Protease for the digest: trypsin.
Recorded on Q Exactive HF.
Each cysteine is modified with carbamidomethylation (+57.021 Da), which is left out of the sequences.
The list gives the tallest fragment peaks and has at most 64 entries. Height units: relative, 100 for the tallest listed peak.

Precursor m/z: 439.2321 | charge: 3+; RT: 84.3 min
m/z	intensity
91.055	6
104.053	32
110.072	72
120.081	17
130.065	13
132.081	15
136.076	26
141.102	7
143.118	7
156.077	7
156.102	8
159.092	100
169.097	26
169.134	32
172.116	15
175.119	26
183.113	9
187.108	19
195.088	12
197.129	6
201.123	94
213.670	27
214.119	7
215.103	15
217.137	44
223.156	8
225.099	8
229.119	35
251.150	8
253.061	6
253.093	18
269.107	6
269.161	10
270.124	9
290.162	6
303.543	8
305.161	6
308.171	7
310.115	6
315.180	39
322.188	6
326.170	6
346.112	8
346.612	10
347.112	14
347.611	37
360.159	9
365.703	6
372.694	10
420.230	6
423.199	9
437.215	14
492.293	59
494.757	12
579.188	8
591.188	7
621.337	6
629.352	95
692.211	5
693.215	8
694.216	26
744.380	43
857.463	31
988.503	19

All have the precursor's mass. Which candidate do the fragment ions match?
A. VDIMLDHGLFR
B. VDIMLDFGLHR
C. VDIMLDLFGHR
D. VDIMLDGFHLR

Option A, VDIMLDHGLFR. Count of matched b and y ions: 11 for A, 9 for B, 9 for C and 9 for D.

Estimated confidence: high, 99%
Interpreted peaks: {"104.053": "Imm-M", "110.072": "Imm-H", "120.081": "Imm-F", "175.119": "y1", "187.108": "a2", "215.103": "b2", "305.161": "y2-NH3", "308.171": "internal HGL", "310.115": "internal DHG", "315.180": "y5^2+", "322.188": "y2", "360.159": "internal DIM", "372.694": "y6^2+", "420.230": "y7-H2O^2+", "423.199": "internal LDHG", "492.293": "y4", "494.757": "y8^2+", "629.352": "y5", "744.380": "y6", "857.463": "y7", "988.503": "y8"}